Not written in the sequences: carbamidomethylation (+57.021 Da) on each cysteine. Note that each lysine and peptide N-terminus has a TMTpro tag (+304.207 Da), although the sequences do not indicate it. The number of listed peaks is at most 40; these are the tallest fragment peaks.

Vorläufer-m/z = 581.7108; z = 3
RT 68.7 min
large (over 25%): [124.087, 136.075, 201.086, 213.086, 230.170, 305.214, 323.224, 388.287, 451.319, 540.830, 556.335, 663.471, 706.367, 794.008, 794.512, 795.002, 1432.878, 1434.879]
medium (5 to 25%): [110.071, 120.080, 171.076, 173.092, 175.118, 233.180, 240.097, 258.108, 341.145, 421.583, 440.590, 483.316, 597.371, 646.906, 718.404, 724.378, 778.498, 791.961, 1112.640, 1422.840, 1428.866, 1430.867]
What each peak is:
451.319  y1 +K
663.471  y3 +LV
778.498  y4 +D
483.316  b3^2 +VKE
540.830  b4^2 +D
597.371  b5^2 +L
646.906  b6^2 +V
305.214  cleaved tag
Rank 1: VKEDLVK
Est. probability: 55%
Lower-ranked matches: KLN(deam)DLVK (5%)
Different peptides fit this precursor.

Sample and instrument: The origin of the sample is Homo sapiens. Enzymatic digestion was performed using trypsin. Tandem mass spectra were obtained on Orbitrap Exploris 480 by means of HCD fragmentation.